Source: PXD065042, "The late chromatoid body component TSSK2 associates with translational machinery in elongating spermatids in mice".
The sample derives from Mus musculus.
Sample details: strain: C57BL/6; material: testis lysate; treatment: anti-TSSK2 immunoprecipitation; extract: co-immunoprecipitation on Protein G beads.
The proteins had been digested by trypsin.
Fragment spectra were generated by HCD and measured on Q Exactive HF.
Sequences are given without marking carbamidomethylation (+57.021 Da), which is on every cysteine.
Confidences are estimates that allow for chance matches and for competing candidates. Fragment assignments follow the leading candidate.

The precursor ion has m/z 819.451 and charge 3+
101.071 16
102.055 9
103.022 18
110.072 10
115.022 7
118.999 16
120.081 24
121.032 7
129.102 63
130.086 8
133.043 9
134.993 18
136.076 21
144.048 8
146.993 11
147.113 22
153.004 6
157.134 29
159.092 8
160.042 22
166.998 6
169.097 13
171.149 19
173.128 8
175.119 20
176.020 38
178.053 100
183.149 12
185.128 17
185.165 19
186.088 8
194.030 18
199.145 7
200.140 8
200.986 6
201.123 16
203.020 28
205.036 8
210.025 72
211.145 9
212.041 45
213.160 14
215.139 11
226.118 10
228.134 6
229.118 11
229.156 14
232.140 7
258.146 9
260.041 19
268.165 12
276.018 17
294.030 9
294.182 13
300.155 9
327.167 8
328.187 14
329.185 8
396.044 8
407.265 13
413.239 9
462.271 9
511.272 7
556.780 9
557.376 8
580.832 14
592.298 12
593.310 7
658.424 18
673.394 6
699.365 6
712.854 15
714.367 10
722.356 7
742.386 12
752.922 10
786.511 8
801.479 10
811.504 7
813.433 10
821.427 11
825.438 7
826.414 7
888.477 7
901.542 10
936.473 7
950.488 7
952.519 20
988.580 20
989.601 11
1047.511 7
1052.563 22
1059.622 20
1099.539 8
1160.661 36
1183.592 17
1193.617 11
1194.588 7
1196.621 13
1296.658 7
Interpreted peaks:
mz,ion
175.119,y1
232.140,y2
557.376,y5
658.424,y6
786.511,y7
901.542,y8
988.580,y9
1059.622,y10
1160.661,y11
580.832,y11^2+
752.922,y14^2+
185.128,b2
742.386,b7
952.519,b9
556.780,b10^2+
1183.592,b11
592.298,b11^2+
1296.658,b12
699.365,b13^2+
950.488,b18^2+
821.427,b8-H2O
157.134,a2
813.433,precursor-H2O^3+
101.071,Imm-Q
133.043,Imm-C(cam)
Sequence: AIQGTRDPICAITASDKTLIVGR, 0.99
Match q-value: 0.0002
Species: Mus musculus